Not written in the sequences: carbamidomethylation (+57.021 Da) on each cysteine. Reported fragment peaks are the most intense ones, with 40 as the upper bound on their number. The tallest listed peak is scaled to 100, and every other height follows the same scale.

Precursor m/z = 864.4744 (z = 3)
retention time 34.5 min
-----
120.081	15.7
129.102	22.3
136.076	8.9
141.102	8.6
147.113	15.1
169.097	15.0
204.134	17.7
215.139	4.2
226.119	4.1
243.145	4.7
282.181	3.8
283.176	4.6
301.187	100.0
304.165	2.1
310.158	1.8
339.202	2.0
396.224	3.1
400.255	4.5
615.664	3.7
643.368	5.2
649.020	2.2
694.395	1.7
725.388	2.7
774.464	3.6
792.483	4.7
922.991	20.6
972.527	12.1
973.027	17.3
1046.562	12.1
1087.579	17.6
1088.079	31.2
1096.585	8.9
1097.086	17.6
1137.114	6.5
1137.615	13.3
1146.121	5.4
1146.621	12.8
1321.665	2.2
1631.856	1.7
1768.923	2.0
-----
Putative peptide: [Delta:H(2)C(2)]-AAINKHIQTLRDWGVDVFTVPGK (moderate)
Peak assignments: imm. F 120.08 | y1-H2O 129.10 | a2 141.10 | y1 147.11 | b2 169.10 | y2 204.13 | internal TL 215.14 | internal NK 243.15 | b3 282.18 | y3-H2O 283.18 | y3 301.19 | b4 396.22 | y4 400.26 | b6-H2O 643.37 | b12^2 694.40 | b7 774.46 | b16^2 922.99 | b17^2 972.53 | b17^2 M+1 973.03 | b19-H2O^2 1087.58 | b19-NH3^2 1088.08 | b19^2 1096.59 | b19^2 M+1 1097.09 | b20-H2O^2 1137.11 | b20-NH3^2 1137.62 | b20^2 1146.12 | y20-H2O^2 1146.62

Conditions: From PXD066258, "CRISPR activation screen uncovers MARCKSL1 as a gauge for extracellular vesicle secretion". The origin of the sample is Homo sapiens. The digesting enzyme was trypsin. Dissociation method: HCD.